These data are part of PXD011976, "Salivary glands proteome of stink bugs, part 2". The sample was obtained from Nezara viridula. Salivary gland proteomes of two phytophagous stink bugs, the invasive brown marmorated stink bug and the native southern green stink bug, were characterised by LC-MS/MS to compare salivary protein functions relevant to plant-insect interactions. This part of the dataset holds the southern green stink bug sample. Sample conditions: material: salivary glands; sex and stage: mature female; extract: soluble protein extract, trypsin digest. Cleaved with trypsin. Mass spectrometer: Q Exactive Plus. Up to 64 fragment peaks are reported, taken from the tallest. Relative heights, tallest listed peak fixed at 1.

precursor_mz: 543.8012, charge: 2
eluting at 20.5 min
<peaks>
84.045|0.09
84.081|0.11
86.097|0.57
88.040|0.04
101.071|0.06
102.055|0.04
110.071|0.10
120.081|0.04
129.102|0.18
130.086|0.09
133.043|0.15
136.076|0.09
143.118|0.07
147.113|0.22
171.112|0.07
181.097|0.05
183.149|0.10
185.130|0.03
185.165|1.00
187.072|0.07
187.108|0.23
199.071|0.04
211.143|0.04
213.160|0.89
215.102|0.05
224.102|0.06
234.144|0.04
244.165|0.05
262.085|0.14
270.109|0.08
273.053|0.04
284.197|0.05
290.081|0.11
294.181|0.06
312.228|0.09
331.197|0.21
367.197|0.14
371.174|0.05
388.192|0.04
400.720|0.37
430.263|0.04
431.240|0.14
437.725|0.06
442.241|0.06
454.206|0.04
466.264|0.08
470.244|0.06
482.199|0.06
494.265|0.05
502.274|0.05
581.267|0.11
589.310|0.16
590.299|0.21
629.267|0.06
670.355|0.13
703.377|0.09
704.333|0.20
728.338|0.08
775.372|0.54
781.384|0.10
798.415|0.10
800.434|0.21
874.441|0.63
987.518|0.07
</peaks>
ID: VLVADSAHFK (99%)
Modified residues: none
Calculated mass: 1085.5869 Da
Precursor error: +0.8 ppm
Share of listed intensity explained: 60%
Backbone bonds with an ion: 9 of 9
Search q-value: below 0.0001
Protein match: Electron transfer flavoprotein subunit alpha (NEZAVI_LOCUS4184, A0A9P0E9X7)
Protein positions: 78-87
Protein's organism: Nezara viridula
Observed mass: 1085.588 Da
Order not fixed by the main ion series: none
Fragment assignments: 84.081 is imm(K-NH3), 86.097 is imm(L/I), 88.040 is imm(D), 110.071 is imm(H), 120.081 is imm(F), 129.102 is y1-H2O, 130.086 is y1-NH3, 143.118 is int VA-CO, 147.113 is y1, 171.112 is int VA, 185.165 is a2, 187.072 is int AD, 213.160 is b2, 284.197 is int LVA, 294.181 is y2, 312.228 is b3, 388.192 is y7++, 431.240 is y3, 437.725 is y8++, 494.265 is y9++, 502.274 is y4, 589.310 is y5, 704.333 is y6, 775.372 is y7, 874.441 is y8, 987.518 is y9